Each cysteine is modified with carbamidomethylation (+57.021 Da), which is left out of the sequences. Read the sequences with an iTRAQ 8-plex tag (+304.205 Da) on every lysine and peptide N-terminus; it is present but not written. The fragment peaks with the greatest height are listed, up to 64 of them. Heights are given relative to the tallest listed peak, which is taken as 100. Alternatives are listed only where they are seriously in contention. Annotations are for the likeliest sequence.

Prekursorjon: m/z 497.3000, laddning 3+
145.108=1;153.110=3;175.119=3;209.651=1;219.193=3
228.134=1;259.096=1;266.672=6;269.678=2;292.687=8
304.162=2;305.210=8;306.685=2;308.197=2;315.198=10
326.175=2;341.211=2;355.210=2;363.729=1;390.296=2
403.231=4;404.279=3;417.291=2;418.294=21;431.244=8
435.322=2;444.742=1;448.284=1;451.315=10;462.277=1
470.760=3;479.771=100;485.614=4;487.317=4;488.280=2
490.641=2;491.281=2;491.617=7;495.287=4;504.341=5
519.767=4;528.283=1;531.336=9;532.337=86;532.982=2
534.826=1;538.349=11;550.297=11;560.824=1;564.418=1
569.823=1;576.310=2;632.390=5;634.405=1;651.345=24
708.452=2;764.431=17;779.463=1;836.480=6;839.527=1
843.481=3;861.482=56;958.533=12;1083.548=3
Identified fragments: y1 at 175.12 | y2 at 304.16 | y3 at 403.23 | y4 at 550.30 | y5 at 651.35 | y5++ at 326.18 | y6 at 764.43 | y7 at 861.48 | y7++ at 431.24 | y8 at 958.53 | y8++ at 479.77 | b1 at 418.29 | b2 at 532.34 | b5 at 839.53 | y8-H2O++ at 470.76 | y9-NH3++ at 528.28 | a1 at 390.30 | a2 at 504.34 | precursor-NH3+++ at 491.62 | PPL internal at 308.20 | intact tag at 305.21
Match: LNPPLTFVER (very likely)
PTMs: only the fixed ones
Molecular formula: C62[13C]7H112N17[15N]O18
Mass error: +11.7 ppm
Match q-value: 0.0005

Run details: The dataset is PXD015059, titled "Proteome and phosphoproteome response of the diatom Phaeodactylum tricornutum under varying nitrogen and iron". Species of origin: Phaeodactylum tricornutum. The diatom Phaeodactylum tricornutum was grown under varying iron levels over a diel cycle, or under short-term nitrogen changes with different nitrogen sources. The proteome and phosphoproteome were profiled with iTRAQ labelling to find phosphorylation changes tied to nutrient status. Sample conditions: material: cells. Enzyme: trypsin. The spectra were recorded on LTQ Orbitrap Velos.